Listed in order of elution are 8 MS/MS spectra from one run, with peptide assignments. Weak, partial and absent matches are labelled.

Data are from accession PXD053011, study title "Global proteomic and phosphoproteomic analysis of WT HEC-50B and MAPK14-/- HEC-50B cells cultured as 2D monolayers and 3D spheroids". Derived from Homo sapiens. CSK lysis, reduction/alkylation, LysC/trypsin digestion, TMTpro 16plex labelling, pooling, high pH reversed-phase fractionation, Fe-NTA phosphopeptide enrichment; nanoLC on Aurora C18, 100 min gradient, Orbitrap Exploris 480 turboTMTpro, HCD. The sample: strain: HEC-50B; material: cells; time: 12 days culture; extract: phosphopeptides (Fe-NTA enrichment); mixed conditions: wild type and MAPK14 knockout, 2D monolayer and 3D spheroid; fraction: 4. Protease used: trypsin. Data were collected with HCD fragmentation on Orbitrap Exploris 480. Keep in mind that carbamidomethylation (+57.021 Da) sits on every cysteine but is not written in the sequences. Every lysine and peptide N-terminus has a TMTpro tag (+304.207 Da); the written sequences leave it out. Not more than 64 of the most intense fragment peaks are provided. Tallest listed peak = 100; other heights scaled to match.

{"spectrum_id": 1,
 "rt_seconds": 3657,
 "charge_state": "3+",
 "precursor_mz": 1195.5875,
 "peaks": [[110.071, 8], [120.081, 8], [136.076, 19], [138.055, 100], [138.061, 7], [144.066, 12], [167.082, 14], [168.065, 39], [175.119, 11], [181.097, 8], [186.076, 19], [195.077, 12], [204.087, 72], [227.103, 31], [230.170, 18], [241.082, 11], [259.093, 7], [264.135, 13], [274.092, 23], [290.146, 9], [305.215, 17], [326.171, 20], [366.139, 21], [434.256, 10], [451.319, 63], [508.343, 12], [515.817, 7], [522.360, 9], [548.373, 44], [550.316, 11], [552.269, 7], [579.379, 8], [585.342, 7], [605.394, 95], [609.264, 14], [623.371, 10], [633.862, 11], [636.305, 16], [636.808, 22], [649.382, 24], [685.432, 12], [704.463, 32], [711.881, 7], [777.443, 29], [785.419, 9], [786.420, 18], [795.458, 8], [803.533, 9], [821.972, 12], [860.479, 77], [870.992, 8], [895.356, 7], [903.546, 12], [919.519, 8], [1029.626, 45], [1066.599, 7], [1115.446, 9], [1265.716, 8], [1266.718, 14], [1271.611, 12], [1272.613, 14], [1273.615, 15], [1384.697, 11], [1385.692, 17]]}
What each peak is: {"intact tag": 305.215, "internal PDL": 326.171, "y1": 451.319, "y2": 548.373, "b3": 550.316, "internal PPDLE": 552.269, "y3": 605.394, "b4": 649.382, "y4": 704.463, "b5": 777.443, "y5": 803.533, "b6-H3PO4": 860.479, "y7": 1029.626}
Possible peptides:
#1 TGSVQT[Phospho]PPDLESSEEVDAAEGAPEVVGPK with an M+1 precursor 85%
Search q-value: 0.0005
Species: Homo sapiens

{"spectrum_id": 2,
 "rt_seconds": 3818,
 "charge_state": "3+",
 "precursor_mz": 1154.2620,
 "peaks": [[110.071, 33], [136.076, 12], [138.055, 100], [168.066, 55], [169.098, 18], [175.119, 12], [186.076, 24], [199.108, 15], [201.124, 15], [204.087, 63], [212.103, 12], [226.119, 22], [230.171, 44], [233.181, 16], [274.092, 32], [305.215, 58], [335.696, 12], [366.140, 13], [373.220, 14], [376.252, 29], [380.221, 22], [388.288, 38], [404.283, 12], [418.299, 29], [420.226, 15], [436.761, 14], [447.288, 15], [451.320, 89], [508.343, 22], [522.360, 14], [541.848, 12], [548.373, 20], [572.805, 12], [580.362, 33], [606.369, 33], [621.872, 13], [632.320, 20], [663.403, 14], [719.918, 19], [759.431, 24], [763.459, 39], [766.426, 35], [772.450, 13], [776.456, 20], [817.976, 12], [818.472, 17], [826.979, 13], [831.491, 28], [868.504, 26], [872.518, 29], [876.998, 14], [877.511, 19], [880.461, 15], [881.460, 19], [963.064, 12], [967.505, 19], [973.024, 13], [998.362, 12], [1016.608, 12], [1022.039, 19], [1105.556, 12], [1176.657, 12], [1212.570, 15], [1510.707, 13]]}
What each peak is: {"immonium Y": 136.076, "intact tag": 305.215, "b1": 418.299, "y1": 451.320, "b4-H3PO4++": 541.848, "y2": 580.362, "b5-H3PO4++": 606.369, "y4": 766.426, "b10-H3PO4++": 876.998, "y5": 880.461, "y5 M+1": 881.460, "y6": 967.505, "y11": 1510.707}
Possible peptides:
#1 LYKS[Phospho]EPELTTVAEVDESNGEEK with an M+1 precursor 85%
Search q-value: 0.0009
Species: Homo sapiens

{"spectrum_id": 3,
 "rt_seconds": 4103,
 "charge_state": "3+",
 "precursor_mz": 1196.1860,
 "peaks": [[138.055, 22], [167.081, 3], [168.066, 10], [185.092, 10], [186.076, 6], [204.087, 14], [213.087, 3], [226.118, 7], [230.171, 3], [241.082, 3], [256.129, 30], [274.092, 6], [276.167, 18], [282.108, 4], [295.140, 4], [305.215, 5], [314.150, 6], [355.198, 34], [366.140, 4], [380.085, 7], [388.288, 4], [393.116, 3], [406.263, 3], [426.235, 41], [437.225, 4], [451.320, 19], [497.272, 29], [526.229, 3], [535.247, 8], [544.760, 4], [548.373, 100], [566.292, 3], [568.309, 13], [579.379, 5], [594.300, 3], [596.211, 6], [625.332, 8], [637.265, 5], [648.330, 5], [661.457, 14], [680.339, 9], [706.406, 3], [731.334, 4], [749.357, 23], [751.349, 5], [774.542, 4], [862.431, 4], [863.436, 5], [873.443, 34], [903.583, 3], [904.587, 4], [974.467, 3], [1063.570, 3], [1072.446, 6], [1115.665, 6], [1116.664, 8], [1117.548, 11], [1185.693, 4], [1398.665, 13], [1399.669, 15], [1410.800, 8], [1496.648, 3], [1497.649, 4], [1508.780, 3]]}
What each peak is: {"internal PGA": 226.118, "y2": 276.167, "intact tag": 305.215, "internal PDS[Phospho]": 380.085, "internal S[Phospho]PQ": 393.116, "b1": 406.263, "y9++": 437.225, "y5": 535.247, "b2": 566.292, "y6": 648.330, "b3": 680.339, "b4-H3PO4": 749.357, "y9": 873.443, "b6-H3PO4": 974.467, "b6": 1072.446, "y14-H3PO4": 1398.665, "y14-H3PO4 M+1": 1399.669, "y14": 1496.648, "y14 M+1": 1497.649}
Possible peptides:
#1 TCNS[Phospho]PQNSTDSVSDIVPDS[Phospho]PFPGALGSDTR with an M+1 precursor 90%
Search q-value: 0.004
Species: Homo sapiens

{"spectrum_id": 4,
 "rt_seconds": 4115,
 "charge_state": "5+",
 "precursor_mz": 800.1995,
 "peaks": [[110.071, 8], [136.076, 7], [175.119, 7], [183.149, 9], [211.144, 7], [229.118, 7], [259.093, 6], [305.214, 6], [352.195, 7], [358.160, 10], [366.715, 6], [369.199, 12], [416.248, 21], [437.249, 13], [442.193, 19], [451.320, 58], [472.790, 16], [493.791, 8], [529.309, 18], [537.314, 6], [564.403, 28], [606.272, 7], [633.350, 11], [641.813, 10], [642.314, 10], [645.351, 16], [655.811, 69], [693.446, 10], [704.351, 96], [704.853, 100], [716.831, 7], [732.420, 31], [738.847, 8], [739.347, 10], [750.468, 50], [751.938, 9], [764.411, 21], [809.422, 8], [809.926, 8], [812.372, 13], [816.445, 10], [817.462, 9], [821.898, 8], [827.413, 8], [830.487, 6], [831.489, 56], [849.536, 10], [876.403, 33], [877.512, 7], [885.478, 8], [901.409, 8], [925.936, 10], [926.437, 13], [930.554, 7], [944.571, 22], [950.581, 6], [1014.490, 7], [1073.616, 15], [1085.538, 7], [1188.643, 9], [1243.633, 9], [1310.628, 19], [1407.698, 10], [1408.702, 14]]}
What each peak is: {"immonium H": 110.071, "y1": 175.119, "intact tag": 305.214, "internal VEE": 358.160, "y3": 369.199, "internal PSEQ": 442.193, "b7++": 606.272, "b8++": 655.811, "y13++": 704.351, "y13++ M+1": 704.853, "b10-H2O++": 738.847, "b10-NH3++": 739.347, "y15++": 809.422, "y15++ M+1": 809.926, "b11++": 812.372, "b4": 816.445, "b12-H3PO4++": 827.413, "b12++": 876.403, "b5-H3PO4": 885.478, "y8": 901.409, "b13++": 925.936, "b13++ M+1": 926.437, "y9": 1014.490, "y10": 1085.538, "b8": 1310.628, "y13": 1407.698, "y13 M+1": 1408.702}
Possible peptides:
#1 ERPES[Phospho]PMVPSEQVVEEAVPLPPQALTTSQDGHR with an M+2 precursor 90%
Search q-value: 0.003
Species: Homo sapiens

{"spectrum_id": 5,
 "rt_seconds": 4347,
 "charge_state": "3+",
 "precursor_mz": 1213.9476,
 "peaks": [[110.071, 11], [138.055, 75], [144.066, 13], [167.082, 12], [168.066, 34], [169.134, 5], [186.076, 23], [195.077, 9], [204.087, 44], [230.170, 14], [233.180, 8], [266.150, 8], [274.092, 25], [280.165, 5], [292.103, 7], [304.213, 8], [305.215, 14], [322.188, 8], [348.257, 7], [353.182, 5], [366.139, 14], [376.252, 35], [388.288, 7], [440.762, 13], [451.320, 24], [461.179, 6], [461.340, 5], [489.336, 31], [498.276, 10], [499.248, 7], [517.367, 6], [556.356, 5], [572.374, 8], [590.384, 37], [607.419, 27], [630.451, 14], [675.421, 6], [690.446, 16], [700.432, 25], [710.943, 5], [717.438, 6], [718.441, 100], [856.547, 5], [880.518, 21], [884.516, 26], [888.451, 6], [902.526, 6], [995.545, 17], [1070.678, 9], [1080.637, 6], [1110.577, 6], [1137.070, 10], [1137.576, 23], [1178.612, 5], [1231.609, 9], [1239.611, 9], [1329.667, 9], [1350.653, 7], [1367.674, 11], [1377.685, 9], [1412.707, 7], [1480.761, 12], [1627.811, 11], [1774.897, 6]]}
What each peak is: {"y2++": 304.213, "intact tag": 305.215, "a1": 348.257, "b1": 376.252, "y5++": 440.762, "y1": 451.320, "internal PS[Phospho]PV": 461.179, "a2": 461.340, "b2": 489.336, "y6++": 498.276, "internal PSSVQ": 499.248, "b3-H2O": 572.374, "b3": 590.384, "y2": 607.419, "a4": 690.446, "b4-H2O": 700.432, "b4": 718.441, "y5": 880.518, "b6-H3PO4": 884.516, "y6": 995.545, "b8-H3PO4": 1080.637, "y7": 1110.577, "y17++": 1137.070, "y17++ M+1": 1137.576, "b8": 1178.612, "y8": 1239.611, "y9-NH3": 1350.653, "y9": 1367.674, "y10": 1480.761, "y11": 1627.811, "y12": 1774.897}
Possible peptides:
#1 ALTQPS[Phospho]PVSTPSSVQFFLQEDDSADRK with an M+1 precursor 60%
#2 ALTQPS[Phospho]PVSTPSSVQ[Deamidated]FFLQEDDSADRK 30%
#3 ALTQPSPVST[Phospho]PSSVQFFLQEDDSADRK with an M+1 precursor 5%
Species: Homo sapiens

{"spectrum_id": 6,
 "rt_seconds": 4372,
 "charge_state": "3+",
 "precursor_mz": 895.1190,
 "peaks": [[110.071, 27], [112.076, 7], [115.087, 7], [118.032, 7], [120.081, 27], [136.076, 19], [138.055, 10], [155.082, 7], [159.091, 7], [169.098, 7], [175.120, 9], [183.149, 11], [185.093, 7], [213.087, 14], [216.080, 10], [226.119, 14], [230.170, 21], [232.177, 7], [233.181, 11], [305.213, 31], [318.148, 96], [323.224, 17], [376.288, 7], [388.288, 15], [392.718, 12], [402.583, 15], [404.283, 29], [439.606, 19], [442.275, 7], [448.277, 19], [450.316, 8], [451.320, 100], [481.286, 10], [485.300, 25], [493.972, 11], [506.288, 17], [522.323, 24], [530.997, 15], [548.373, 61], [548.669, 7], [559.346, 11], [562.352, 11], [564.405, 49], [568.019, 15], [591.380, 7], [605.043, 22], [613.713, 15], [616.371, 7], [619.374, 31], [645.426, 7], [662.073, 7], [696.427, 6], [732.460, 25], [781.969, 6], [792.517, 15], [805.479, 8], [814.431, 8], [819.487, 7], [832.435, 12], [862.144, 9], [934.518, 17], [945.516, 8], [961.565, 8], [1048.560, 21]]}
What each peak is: {"immonium F": 120.081, "intact tag": 305.213, "y1": 451.320, "b2": 506.288, "y2": 564.405, "a3": 591.380, "b3": 619.374, "b4": 732.460, "y4": 792.517, "b5": 819.487, "b6": 934.518, "b7": 1048.560}
Possible peptides:
#1 SNILSDNPDFS[Phospho]DEADIIK with an M+2 precursor 99%
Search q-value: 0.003
Species: Homo sapiens

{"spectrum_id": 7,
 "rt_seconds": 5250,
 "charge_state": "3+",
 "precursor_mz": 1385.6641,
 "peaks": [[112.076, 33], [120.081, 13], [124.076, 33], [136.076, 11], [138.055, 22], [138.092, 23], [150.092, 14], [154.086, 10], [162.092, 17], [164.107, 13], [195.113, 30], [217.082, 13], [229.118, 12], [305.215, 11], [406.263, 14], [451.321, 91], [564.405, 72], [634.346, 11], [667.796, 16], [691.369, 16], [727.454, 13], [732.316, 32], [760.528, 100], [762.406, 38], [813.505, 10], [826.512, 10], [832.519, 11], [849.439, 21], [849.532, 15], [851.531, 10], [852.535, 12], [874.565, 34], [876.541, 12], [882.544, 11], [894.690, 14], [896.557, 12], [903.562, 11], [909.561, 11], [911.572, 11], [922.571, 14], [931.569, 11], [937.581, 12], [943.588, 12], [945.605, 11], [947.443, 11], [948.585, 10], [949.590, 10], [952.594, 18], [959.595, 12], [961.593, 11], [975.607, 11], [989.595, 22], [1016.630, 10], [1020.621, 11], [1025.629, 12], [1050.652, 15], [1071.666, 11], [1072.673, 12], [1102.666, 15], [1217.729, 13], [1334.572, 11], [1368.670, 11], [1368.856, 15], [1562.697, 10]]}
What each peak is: {"immonium F": 120.081, "internal SE": 217.082, "internal EV": 229.118, "intact tag": 305.215, "b1": 406.263, "y1": 451.321, "y2": 564.405, "b5": 634.346, "b6": 691.369, "y4": 760.528, "b7": 762.406, "b8": 849.439, "y5": 874.565, "y6": 989.595, "y7": 1102.666, "b13-H3PO4": 1334.572, "b15-H3PO4": 1562.697}
Possible peptides:
#1 TGGGGGASGS[Phospho]DEDEVSEVESFILDQEDLDNPVLK with an M+1 precursor 85%
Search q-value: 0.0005
Species: Homo sapiens

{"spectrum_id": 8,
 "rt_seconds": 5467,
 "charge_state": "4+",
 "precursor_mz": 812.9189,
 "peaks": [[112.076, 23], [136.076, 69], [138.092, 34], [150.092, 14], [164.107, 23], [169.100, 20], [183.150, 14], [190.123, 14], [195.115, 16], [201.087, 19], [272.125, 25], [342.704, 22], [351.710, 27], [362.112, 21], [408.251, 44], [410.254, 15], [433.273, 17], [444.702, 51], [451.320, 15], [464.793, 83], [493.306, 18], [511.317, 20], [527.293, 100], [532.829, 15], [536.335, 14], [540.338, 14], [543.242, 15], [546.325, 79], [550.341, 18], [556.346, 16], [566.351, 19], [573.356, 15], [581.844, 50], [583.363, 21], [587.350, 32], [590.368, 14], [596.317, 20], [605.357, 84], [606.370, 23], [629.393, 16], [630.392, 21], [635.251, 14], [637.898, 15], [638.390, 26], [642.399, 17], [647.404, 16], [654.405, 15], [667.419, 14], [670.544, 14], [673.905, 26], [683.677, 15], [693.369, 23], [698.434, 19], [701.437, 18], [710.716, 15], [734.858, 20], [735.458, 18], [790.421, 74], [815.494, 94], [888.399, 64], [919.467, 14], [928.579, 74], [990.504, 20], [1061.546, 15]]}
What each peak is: {"immonium Y": 136.076, "internal PP": 195.115, "internal AE": 201.087, "internal AAE": 272.125, "internal PPS[Phospho]": 362.112, "b1": 433.273, "y8++": 444.702, "y5": 527.293, "b3-H2O": 587.350, "y6-H3PO4": 596.317, "b3": 605.357, "y7-H3PO4": 693.369, "y8-H3PO4": 790.421, "b5": 815.494, "y8": 888.399, "y9-H3PO4": 919.467, "b6": 928.579, "y10-H3PO4": 990.504, "y11-H3PO4": 1061.546}
Possible peptides:
#1 QATPLLYALAAEAEAAAQAAEPPS[Phospho]PPASR with an M+2 precursor 90%
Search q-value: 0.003
Species: Homo sapiens